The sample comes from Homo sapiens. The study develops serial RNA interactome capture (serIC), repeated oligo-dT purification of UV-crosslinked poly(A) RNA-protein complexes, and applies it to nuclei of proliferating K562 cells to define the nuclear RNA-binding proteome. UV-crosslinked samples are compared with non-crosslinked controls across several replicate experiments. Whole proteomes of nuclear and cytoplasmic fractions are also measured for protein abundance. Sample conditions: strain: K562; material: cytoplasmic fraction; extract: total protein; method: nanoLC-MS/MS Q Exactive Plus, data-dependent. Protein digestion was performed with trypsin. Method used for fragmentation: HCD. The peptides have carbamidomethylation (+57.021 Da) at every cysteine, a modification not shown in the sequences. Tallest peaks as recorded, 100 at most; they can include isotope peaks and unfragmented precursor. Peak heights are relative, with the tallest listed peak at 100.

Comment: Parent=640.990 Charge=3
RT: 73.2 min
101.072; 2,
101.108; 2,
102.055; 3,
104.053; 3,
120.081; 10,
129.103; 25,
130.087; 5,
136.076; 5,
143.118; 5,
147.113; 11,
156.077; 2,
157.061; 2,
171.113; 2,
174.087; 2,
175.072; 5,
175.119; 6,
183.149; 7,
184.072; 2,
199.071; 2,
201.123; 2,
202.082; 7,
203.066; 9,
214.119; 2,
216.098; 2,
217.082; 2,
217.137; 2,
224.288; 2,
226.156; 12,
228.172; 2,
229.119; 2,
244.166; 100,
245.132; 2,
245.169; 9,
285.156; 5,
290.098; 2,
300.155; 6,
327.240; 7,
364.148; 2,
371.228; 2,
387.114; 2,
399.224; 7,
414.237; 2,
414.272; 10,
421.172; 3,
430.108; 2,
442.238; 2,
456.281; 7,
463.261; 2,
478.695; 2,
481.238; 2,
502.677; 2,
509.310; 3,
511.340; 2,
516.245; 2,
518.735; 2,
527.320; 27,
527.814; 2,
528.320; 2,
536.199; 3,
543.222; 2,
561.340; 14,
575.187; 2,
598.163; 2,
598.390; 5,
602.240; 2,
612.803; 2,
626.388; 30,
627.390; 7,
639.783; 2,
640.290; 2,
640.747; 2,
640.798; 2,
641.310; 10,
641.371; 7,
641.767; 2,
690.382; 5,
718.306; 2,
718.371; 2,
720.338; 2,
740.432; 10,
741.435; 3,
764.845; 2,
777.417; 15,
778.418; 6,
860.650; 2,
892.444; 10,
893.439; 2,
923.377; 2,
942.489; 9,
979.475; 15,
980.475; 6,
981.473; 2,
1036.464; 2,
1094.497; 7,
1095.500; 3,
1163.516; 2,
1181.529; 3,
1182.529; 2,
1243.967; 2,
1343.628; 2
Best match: KVVEAVNSDSDSEFGIPK (confident)
Theoretical neutral mass: 1919.9476 Da
Intensity explained: 81%
Backbone bonds with an ion: 15 of 17
Protein match: DNA topoisomerase 2-beta (TOP2B, Q02880)
Position in protein: 1515-1532
Organism: Homo sapiens
Residues whose order the peaks leave open: K1-V2, G15-I16
Ions assigned: {"147.113": "y1", "244.166": "y2", "414.272": "y4", "561.340": "y5", "690.382": "y6", "777.417": "y7", "892.444": "y8", "979.475": "y9", "1094.497": "y10", "1181.529": "y11", "228.172": "b2", "327.240": "b3", "456.281": "b4", "527.320": "b5", "626.388": "b6", "740.432": "b7", "414.237": "b8^2", "942.489": "b9", "129.103": "y1-H2O", "130.087": "y1-NH3", "226.156": "y2-H2O", "481.238": "y9-H2O^2", "1163.516": "y11-H2O", "509.310": "b5-H2O", "101.108": "a1", "598.390": "a6", "143.118": "internal-AV-CO", "171.113": "internal-AV", "174.087": "internal-NS-CO", "175.072": "internal-SD-CO", "184.072": "internal-NS-H2O", "199.071": "internal-SE-H2O", "201.123": "internal-VE-CO", "202.082": "internal-NS", "203.066": "internal-SD", "214.119": "internal-VN", "217.082": "internal-SE", "229.119": "internal-VE", "285.156": "internal-AVN", "290.098": "internal-SDS", "300.155": "internal-VEA", "364.148": "internal-SEF", "399.224": "internal-VVEA", "421.172": "internal-SEFG", "102.055": "E immonium", "120.081": "F immonium", "245.169": "y2 iso1", "528.320": "b5 iso1", "627.390": "b6 iso1", "741.435": "b7 iso1", "778.418": "y7 iso1", "893.439": "y8 iso1", "980.475": "y9 iso1", "981.473": "y9 iso2", "1095.500": "y10 iso1", "1182.529": "y11 iso1"}